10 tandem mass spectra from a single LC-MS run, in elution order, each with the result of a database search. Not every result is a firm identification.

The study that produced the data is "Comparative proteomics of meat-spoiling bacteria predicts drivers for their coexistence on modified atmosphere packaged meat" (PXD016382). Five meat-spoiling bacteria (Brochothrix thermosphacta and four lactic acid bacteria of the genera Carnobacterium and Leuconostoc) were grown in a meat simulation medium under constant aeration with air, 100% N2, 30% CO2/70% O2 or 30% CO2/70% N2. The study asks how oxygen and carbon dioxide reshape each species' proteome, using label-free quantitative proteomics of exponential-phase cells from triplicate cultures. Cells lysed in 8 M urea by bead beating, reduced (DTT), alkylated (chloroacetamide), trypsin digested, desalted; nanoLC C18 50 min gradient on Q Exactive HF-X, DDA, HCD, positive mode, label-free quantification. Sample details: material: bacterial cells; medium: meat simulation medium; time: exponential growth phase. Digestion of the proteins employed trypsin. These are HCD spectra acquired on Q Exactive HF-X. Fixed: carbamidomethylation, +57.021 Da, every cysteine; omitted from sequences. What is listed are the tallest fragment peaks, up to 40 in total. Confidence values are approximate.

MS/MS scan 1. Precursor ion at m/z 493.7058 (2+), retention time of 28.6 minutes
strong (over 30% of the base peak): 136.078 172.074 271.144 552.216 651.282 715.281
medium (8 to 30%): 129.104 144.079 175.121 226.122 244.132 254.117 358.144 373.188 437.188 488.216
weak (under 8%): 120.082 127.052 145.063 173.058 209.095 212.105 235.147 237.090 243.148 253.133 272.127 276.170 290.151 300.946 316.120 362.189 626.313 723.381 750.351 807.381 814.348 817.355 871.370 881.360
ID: N[Deamidated]GVYDM[Oxidation]DR [95%]
Theoretical neutral mass: 985.3811 Da
Mass error: +16.1 ppm
Species: Carnobacterium divergens
Order not shown by the fragments: none
Peak identities: immonium Y 136.078; a2 145.063; b2 173.058; y1 175.121; a3 244.132; b3-H2O 254.117; b3 272.127; y2 290.151; y5 2+ 358.144; y3-CH4SO 373.188; y3 437.188; y4-CH4SO 488.216; y4 552.216; y5-CH4SO 651.282; y5 715.281; y6-CH4SO 750.351; y6 814.348; y7 871.370

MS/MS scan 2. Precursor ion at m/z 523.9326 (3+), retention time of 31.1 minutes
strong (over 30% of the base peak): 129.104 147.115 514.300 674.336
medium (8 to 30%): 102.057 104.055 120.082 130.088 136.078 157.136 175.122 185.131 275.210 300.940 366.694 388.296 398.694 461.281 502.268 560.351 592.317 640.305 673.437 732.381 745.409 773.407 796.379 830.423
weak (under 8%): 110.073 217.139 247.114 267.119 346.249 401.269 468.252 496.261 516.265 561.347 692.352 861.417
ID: LRDMTGVGM[Oxidation]MDAKK selected as M+1 [90%]; or LRDMTGVGMM[Oxidation]DAKK selected as M+1 [10%]
Theoretical neutral mass: 1567.7521 Da
Species: Carnobacterium divergens
Order not shown by the fragments: L1-M4, T5-G6
Peak identities (first sequence): immonium M 104.055; y1-H2O 129.104; y1-NH3 130.088; y1 147.115; y2 275.210; y3 346.249; y7-CH4SO 2+ 366.694; y7 2+ 398.694; y4 461.281; precursor-CH4SO 3+ 502.268; b4 516.265; y5 592.317; b6 674.336; y7-CH4SO 732.381; a7 745.409; b7 773.407; y7 796.379; b8 830.423

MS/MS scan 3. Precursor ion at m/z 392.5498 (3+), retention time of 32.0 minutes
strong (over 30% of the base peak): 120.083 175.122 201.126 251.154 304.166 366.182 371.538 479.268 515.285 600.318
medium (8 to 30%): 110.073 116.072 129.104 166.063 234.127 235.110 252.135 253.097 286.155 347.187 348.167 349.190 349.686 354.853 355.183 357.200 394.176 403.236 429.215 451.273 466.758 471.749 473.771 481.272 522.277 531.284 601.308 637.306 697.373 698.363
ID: LHDIPNT[Dehydrated]VER [85%]; or another sequence or form [15%]
Theoretical neutral mass: 1174.6095 Da
Mass error: +15.4 ppm
Order not shown by the fragments: N6-T7
Peak identities: immonium H 110.073; y1 175.122; b2 251.154; HD internal 253.097; y2-H2O 286.155; y2 304.166; y6 2+ 349.190; y9 3+ 354.853; b3 366.182; y3 403.236; a4 451.273; b4 479.268; y5 600.318; y6 697.373

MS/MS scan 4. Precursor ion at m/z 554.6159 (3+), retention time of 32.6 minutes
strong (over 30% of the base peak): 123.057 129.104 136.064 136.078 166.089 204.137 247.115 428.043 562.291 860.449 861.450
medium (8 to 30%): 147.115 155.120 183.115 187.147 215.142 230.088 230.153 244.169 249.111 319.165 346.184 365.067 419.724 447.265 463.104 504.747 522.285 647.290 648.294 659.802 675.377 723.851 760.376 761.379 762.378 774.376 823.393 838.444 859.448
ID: ITKSDYDYLDKDGK selected as M+1 [99%]
Theoretical neutral mass: 1659.7992 Da
Order not shown by the fragments: S4-D7
Peak identities: y1-H2O 129.104; immonium Y 136.078; y1 147.115; a2 187.147; y2 204.137; b2 215.142; y3 319.165; y7 2+ 419.724; y4 447.265; y5 562.291; y11 2+ 659.802; y6 675.377; y12 2+ 723.851; y13 2+ 774.376; b7 823.393; y7 838.444

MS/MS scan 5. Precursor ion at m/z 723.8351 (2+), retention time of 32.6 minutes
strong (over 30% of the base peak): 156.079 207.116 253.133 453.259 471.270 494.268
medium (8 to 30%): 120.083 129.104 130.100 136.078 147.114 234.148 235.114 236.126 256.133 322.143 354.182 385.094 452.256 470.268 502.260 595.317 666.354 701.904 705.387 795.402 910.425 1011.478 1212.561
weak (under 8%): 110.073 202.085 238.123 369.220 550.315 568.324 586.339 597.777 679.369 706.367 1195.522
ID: SFSNTN[Deamidated]EATPYSK [99%]
Theoretical neutral mass: 1445.6311 Da
Mass error: +17.0 ppm
Species: Carnobacterium divergens
Order not shown by the fragments: S1-F2, P10-Y11
Peak identities: immonium F 120.083; y1-H2O 129.104; immonium Y 136.078; y1 147.114; a2 207.116; y2 234.148; b2 235.114; b3 322.143; y4 494.268; y5 595.317; y11-H2O 2+ 597.777; y6 666.354; y7 795.402; y8 910.425; y9 1011.478; y11-NH3 1195.522; y11 1212.561

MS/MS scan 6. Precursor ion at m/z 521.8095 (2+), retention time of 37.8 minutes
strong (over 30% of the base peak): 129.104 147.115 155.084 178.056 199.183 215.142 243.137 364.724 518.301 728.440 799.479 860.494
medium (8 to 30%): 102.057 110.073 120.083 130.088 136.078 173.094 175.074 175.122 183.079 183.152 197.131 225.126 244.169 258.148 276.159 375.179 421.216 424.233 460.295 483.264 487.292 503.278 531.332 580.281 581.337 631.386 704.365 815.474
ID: ELAPINSAVK selected as M+1 [99%]
Theoretical neutral mass: 1040.5866 Da
Order not shown by the fragments: E1-L2, N6-V9
Peak identities: a1 102.057; y1-H2O 129.104; y1-NH3 130.088; y1 147.115; a2 215.142; b2-H2O 225.126; b2 243.137; SAV internal 258.148; y7 2+ 364.724; PINSA internal 483.264; y5 518.301; y6 631.386; y7 728.440; y8 799.479

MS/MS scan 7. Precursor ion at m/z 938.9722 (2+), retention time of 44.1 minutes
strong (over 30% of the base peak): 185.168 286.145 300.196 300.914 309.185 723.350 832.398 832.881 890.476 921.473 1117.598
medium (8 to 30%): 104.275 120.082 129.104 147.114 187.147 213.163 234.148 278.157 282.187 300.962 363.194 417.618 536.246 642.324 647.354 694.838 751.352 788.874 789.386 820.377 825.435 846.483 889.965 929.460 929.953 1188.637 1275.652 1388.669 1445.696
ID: VLSMGPEDVKHFEEMK selected as M+1 [99%]
Theoretical neutral mass: 1874.8907 Da
Order not shown by the fragments: V1-L2, P6-K10, H11-F12
Peak identities: immonium F 120.082; y1-H2O 129.104; y1 147.114; a2 185.168; b2 213.163; y2 278.157; b3-H2O 282.187; b3 300.196; y4 536.246; y11 2+ 694.838; y12 2+ 723.350; y13 2+ 788.874; y6 820.377; precursor-H2O 2+ 929.460; precursor-NH3 2+ 929.953; y11 1388.669; y12 1445.696

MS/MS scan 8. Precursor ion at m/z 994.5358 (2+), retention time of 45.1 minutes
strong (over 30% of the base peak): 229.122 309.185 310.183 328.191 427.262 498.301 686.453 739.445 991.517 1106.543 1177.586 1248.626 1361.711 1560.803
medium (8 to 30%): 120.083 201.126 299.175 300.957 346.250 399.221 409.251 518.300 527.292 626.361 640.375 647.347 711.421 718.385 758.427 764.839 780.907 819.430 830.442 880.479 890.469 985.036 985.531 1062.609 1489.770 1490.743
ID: EVVVAQLAADTATAEGDKAK selected as M+1 [99%]
Theoretical neutral mass: 1986.0269 Da
Order not shown by the fragments: E1-V2, G16-D17, K18-K20
Peak identities: a2 201.126; b2 229.122; VAQ internal 299.175; b3-H2O 310.183; b3 328.191; y3 346.250; b4-H2O 409.251; b4 427.262; b5 498.301; y5 518.300; b6 626.361; y6 647.347; y7 718.385; b7 739.445; y16 2+ 780.907; y8 819.430; y17 2+ 830.442; y9 890.469; precursor-H2O 2+ 985.036; precursor-NH3 2+ 985.531; y10 991.517; y11 1106.543; y12 1177.586; y13 1248.626; y14 1361.711; y15 1489.770; y16 1560.803

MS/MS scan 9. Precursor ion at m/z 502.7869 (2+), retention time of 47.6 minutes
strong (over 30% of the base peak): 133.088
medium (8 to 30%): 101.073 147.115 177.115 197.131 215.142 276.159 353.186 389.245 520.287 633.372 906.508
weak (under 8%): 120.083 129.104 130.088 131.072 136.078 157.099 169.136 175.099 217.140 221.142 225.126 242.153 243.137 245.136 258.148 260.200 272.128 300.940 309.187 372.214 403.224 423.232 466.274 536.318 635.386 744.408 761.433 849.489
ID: ELQLMIEK selected as M+1 [99%]
Theoretical neutral mass: 1002.5420 Da
Order not shown by the fragments: E1-L2
Peak identities: immonium Q 101.073; y1-H2O 129.104; y1-NH3 130.088; y1 147.115; a2 215.142; b2-H2O 225.126; b2 243.137; y2-H2O 258.148; y2 276.159; b3-H2O 353.186; y3-NH3 372.214; y3 389.245; b4-H2O 466.274; y4 520.287; y5 633.372; y6-NH3 744.408; y6 761.433

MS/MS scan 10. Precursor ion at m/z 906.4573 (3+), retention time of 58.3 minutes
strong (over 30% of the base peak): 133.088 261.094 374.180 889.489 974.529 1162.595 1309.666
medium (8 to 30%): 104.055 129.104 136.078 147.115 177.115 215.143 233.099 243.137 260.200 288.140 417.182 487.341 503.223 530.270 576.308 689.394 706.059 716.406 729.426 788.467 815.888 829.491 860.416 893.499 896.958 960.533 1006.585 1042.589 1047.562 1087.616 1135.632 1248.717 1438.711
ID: KMNITYETN[Deamidated]GSLNYIGEVIGETAAK [55%]; or KMN[Deamidated]ITYETNGSLNYIGEVIGETAAK [10%]; or KMNITYETNGSLN[Deamidated]YIGEVIGETAAK [10%]; or another sequence or form [25%]
Peak identities (first sequence): immonium M 104.055; y1-H2O 129.104; immonium Y 136.078; y1 147.115; y6 576.308; y7 689.394; y8 788.467; b14 2+ 815.888; y10 974.529; y11 1087.616